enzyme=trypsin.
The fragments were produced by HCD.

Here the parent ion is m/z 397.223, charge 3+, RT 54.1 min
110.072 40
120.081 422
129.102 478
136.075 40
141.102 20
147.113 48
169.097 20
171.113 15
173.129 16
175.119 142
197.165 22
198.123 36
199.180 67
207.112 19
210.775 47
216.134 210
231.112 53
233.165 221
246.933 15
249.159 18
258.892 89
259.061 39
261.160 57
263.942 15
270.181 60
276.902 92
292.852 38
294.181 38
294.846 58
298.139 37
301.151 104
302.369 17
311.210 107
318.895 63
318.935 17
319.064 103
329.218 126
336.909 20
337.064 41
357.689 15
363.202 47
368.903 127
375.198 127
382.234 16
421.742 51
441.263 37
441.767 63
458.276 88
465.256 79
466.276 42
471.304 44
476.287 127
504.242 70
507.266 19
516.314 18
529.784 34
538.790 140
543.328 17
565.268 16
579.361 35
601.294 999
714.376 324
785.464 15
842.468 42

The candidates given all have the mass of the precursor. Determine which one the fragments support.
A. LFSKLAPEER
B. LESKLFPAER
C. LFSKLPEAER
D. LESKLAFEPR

It's C: LFSKLPEAER.

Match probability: 0.99
Assignments: 120.08 = immonium F; 175.12 = y(1); 198.12 = int SK-H2O; 216.13 = int SK; 233.17 = a(2); 261.16 = b(2); 298.14 = int PEA; 301.15 = y(5)++; 311.21 = int SKL-H2O; 329.22 = int SKL; 357.69 = y(6)++; 363.20 = int FSK; 375.20 = y(3); 421.74 = y(7)++; 458.28 = b(4)-H2O; 465.26 = y(8)++; 476.29 = b(4); 504.24 = y(4); 529.78 = y(9)-H2O++; 538.79 = y(9)++; 601.29 = y(5); 714.38 = y(6); 842.47 = y(7)